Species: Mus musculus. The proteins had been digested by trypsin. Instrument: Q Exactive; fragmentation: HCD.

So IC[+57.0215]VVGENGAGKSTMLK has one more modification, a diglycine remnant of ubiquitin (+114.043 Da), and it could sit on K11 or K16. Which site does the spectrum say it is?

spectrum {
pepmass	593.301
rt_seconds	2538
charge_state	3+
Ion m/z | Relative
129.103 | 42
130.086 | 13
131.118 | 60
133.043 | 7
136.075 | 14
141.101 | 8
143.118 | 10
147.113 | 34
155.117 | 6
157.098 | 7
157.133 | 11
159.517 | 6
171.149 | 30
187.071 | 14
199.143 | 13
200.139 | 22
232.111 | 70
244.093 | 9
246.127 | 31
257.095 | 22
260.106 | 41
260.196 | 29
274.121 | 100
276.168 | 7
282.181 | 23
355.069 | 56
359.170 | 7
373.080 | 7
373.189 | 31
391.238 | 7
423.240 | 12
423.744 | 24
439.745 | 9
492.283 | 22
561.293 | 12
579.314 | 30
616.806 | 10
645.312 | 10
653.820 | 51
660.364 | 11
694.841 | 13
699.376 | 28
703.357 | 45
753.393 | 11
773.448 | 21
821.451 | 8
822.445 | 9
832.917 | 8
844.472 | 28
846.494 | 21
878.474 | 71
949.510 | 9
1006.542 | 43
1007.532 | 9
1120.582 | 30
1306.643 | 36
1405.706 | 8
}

Checked against y1 at 147.113, y2 at 260.196 and y5 at 579.314: K11 fits, no fit for K16. The residue carrying it is K11: IC[+57.0215]VVGENGAGK[+114.0429]STMLK.

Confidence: 99%
Peak annotations: 129.103 = y1-18, 130.086 = y1-17, 133.043 = Imm-C(cam), 147.113 = y1, 157.098 = internal VG, 171.149 = internal VV-28, 187.071 = internal GE, 199.143 = internal VV, 232.111 = internal C[+57.0215]V-28, 244.093 = internal EN, 246.127 = a2, 260.106 = internal C[+57.0215]V, 260.196 = y2, 274.121 = b2, 373.189 = b3, 391.238 = y3, 439.745 = y7(2+), 492.283 = y4, 579.314 = y5, 616.806 = y11-17(2+), 645.312 = y12-17(2+), 653.820 = y12(2+), 694.841 = y13-17(2+), 703.357 = y13(2+), 821.451 = y6, 878.474 = y7, 949.510 = y8, 1006.542 = y9, 1120.582 = y10, 1306.643 = y12, 1405.706 = y13